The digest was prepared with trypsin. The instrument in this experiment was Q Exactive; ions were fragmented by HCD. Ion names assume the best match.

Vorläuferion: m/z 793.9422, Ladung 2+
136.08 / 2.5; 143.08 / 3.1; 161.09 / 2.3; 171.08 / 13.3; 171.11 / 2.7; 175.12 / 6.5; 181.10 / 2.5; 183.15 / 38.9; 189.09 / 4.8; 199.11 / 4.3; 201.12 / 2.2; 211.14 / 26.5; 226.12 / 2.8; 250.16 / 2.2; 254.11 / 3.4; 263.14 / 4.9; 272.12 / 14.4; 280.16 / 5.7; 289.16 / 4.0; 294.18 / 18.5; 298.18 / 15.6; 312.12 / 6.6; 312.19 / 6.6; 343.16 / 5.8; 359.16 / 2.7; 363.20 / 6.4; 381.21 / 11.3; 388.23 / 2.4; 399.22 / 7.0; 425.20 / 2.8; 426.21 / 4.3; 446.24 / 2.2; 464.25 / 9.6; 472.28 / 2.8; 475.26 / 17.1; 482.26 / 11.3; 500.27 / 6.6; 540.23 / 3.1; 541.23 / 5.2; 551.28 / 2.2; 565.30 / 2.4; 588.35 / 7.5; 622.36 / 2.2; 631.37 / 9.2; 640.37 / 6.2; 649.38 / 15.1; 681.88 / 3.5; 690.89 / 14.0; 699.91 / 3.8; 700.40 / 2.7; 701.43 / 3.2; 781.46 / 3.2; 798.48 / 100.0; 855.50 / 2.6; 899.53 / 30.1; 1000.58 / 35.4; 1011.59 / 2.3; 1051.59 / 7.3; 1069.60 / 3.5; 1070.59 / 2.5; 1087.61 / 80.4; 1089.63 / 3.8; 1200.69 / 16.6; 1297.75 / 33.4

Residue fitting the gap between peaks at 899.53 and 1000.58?
The residue matching the gap of 101.05 is threonine (T), residue mass 101.05.

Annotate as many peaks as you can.
161.09 (a2), 171.08 (b2-H2O), 171.11 (int TP-CO), 175.12 (y1), 181.10 (int TP-H2O), 183.15 (int PL-CO), 189.09 (b2), 199.11 (int TP), 201.12 (int LS), 211.14 (int PL), 272.12 (b3-H2O), 280.16 (int PLS-H2O), 289.16 (y2), 294.18 (int TPL-H2O), 298.18 (int PLS), 312.19 (int TPL), 388.23 (y3), 399.22 (int STPL), 472.28 (a5), 475.26 (y4), 482.26 (b5-H2O), 500.27 (b5), 588.35 (y5), 640.37 (y12-H2O^2), 649.38 (y12^2), 690.89 (y13-H2O^2), 699.91 (y13^2), 701.43 (y6), 781.46 (y7-NH3), 798.48 (y7), 899.53 (y8), 1000.58 (y9), 1069.60 (y10-H2O), 1070.59 (y10-NH3), 1087.61 (y10), 1200.69 (y11), 1297.75 (y12)

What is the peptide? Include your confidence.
{"TSTPLSTTPLLSVNR": "99%"}

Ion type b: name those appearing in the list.
b2 and b5.

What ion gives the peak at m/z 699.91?
The m/z 699.91 peak is y13^2, meaning the last 13 residues (TPLSTTPLLSVNR), charge 2+.

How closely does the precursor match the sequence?
A theoretical m/z of 793.9410 puts the error at +1.5 ppm.